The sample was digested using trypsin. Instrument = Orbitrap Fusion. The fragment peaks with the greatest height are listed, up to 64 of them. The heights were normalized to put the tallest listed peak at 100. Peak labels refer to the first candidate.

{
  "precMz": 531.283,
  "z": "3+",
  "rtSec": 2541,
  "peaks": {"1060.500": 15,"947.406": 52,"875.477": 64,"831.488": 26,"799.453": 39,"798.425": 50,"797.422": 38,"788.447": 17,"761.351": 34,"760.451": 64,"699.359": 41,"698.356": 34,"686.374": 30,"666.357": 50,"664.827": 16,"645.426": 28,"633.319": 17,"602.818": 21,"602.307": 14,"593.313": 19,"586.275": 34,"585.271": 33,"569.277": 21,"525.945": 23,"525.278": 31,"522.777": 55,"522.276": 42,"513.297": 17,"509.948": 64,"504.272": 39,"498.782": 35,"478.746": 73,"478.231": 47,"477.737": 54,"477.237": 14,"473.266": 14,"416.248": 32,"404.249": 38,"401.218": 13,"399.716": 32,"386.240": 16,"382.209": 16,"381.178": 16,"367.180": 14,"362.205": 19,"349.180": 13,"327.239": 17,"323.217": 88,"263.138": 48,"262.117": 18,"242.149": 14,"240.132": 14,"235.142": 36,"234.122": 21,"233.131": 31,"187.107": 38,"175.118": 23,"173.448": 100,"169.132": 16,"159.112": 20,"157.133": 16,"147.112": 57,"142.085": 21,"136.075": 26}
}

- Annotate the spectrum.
  y1 +K at 147.112, y4 +GTV at 404.249, y6 +LK at 645.426, y6^2+ at 323.217, y7 +D at 760.451, y8 +A at 831.488, y8^2+ at 416.248, y11^2+ +ENE at 602.307, y12^2+ +K at 666.357, b6 at 761.351, b6^2+ at 381.178, b8 +AD at 947.406, b9 +L at 1060.500, y4-18 at 386.240, y11-18^2+ at 593.313, b12-18^2+ at 664.827, a2 at 233.131, prec-64^3+ at 509.948, prec-18^3+ at 525.278

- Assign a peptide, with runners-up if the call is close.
  M[+15.9949]LKENEADLKGTVK - 99%
Further peaks fit a co-eluting peptide: YVVIGHSER (2+, m/z 530.28): y1 at 175.118, b2 at 263.138, b3 at 362.205, y5 at 585.271, y6 at 698.356, y7 at 797.422